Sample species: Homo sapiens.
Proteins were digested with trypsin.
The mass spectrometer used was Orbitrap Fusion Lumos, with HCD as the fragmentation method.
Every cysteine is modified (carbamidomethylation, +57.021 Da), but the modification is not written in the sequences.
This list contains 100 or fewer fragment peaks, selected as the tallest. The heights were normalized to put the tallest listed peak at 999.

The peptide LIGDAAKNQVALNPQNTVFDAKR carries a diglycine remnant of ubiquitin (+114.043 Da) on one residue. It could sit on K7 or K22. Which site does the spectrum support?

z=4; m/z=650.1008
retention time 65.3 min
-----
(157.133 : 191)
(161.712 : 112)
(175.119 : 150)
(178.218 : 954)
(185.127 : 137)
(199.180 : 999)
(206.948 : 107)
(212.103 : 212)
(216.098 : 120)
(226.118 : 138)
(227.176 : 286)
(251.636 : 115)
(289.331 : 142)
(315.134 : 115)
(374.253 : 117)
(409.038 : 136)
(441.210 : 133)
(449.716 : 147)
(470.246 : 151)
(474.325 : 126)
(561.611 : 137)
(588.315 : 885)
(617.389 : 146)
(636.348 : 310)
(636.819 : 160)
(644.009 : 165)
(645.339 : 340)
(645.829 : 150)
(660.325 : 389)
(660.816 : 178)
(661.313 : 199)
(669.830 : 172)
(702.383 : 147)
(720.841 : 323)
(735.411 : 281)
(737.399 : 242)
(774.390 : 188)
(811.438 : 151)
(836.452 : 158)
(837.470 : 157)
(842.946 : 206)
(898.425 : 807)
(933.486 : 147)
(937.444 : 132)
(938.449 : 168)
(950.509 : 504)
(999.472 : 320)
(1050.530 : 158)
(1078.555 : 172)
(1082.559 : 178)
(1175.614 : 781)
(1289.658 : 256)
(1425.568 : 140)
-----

Result: site K7, LIGDAAK[GG]NQVALNPQNTVFDAKR. Evidence: y10++ at 588.315, y5 at 636.348 and y10 at 1175.614. Fits K7. Does not fit K22.

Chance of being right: 0.99
Annotated peaks:
- 157.133: internal AL-CO
- 175.119: y1
- 185.127: internal AL
- 199.180: a2
- 212.103: internal NP
- 216.098: internal NT
- 226.118: internal PQ
- 227.176: b2
- 374.253: y3
- 441.210: internal PQNT
- 588.315: y10++
- 636.348: y5
- 636.819: y11-NH3++
- 645.339: y11++
- 735.411: y6
- 737.399: y13++
- 836.452: y7
- 933.486: y8-NH3
- 950.509: y8
- 1078.555: y9
- 1175.614: y10
- 1289.658: y11